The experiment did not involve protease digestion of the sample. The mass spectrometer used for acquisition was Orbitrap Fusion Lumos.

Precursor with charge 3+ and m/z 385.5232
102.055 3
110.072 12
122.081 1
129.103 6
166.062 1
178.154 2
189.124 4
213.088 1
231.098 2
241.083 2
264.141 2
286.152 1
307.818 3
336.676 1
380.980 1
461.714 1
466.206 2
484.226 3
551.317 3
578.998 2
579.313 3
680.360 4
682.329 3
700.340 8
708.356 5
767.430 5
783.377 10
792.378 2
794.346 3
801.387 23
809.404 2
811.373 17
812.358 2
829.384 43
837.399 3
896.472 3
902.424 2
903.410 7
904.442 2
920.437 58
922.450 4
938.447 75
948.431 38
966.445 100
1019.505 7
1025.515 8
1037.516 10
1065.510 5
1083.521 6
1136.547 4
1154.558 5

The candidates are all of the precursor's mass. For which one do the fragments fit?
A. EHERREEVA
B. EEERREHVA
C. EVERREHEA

EEERREHVA, option B. The b and y ion matches total 6 for A, 8 for B and 2 for C.

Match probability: 99%
Marked peaks: 966.45 [b7] | 938.45 [a7] | 829.38 [b6] | 948.43 [b7-H2O] | 801.39 [a6] | 811.37 [b6-H2O] | 110.07 [imm. H] | 1037.52 [a8] | 1025.52 [y8] | 700.34 [b5] | 1154.56 [prec] | 1065.51 [b8] | 767.43 [y6] | 189.12 [y2] | 896.47 [y7] | 579.31 [RREH internal] | 682.33 [b5-H2O] | 102.06 [a1] | 812.36 [b6-NH3] | 241.08 [b2-H2O] | 231.10 [a2] | 286.15 [ER internal]